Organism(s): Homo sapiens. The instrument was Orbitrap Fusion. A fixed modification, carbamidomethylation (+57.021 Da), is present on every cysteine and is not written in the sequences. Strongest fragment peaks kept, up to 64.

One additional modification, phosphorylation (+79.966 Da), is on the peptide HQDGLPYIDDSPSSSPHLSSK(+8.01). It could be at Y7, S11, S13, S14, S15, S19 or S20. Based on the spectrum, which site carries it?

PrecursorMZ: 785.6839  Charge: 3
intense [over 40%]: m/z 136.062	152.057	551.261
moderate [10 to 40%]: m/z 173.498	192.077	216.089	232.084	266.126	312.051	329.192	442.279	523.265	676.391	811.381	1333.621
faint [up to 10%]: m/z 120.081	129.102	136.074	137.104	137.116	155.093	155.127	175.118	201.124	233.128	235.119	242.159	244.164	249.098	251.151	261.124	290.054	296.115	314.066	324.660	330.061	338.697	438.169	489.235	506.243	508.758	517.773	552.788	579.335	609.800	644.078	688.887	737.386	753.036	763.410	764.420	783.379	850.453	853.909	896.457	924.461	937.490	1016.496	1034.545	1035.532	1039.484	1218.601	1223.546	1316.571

The site is S11, that is, HQDGLPYIDDS(+79.97)PSSSPHLSSK(+8.01). Evidence: y10^2+ at 517.773, y9 at 937.490 and y10 at 1034.545. Fits S11. Does not fit S13. Take y8 at 850.453, y9 at 937.490 and y10 at 1034.545: this evidence fits S11 and not S14. A modification at S11 accounts for b7 at 811.381, b8 at 924.461 and b9 at 1039.484, whereas one at Y7 does not.

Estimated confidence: confident, 99%
Fragment annotation:
y1 155.13
y2 242.16
y3 329.19
y4 442.28
y5 579.34
y6 676.39
y6^2+ 338.70
y7 763.41
y8 850.45
y9 937.49
y10 1034.55
y10^2+ 517.77
y12 1316.57
b2 266.13
b4 438.17
b5 551.26
b6^2+ 324.66
b7 811.38
b8 924.46
b9 1039.48
y1-H2O 137.12
y10-H2O^2+ 508.76
y12-H3PO4 1218.60
y12-H3PO4^2+ 609.80
y13-H3PO4 1333.62
y16-H3PO4^2+ 853.91
b2-NH3 249.10
b11-H3PO4 1223.55
a5 523.27
a7 783.38
a8 896.46
precursor-H3PO4^3+ 753.04
internal-LS 201.12
internal-PY-CO 233.13
internal-PH 235.12
internal-HL 251.15
internal-PY 261.12
internal-PYID 489.24
Imm-Y 136.07
y10 iso1 1035.53